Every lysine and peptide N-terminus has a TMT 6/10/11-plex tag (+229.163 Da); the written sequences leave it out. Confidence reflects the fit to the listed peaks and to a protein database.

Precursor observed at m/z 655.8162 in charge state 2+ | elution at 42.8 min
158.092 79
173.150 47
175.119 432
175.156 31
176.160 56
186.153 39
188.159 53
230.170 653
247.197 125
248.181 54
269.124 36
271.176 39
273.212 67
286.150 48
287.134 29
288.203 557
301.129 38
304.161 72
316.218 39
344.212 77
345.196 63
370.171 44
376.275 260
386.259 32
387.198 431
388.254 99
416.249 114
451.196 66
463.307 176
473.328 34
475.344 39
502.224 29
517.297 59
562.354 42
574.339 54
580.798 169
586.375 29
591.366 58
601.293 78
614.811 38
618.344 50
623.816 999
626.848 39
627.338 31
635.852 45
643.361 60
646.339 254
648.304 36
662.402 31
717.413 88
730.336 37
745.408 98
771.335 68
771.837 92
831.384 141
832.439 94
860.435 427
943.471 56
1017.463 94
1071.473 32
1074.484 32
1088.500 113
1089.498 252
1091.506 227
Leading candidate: WTEVDM(+15.99)ER
Probability: 99%
Competing matches: n/a
Modified residues: oxidation on M6 | Formula: C53[13C]4H88N13[15N]O19S | Calculated monoisotopic mass: 1309.6175 Da | Mass error: +0.2 ppm | Intensity explained: 56% | Cleavages seen: 7 of 7 | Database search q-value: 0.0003 | Measured neutral mass: 1309.618 Da | Stretches of unproven order: none
Fragment annotation:
ion	m/z
y(1)-NH3	158.092
y(1)	175.119
whole tag	230.170
y(2)-H2O	286.150
y(2)-NH3	287.134
y(2)	304.161
y(3)-CH4SO	387.198
a(1)	388.254
b(1)	416.249
y(3)	451.196
y(4)-CH4SO	502.224
b(2)	517.297
y(5)-CH4SO	601.293
a(3)	618.344
parent-CH4SO 2+	623.816
b(3)	646.339
a(4)	717.413
y(6)-CH4SO	730.336
b(4)	745.408
y(7)-CH4SO	831.384
a(5)	832.439
b(5)	860.435
b(6)-CH4SO	943.471

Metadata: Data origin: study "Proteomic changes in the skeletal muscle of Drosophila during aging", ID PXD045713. This one is from Drosophila melanogaster. Protease: trypsin. Setup: Orbitrap Fusion, HCD.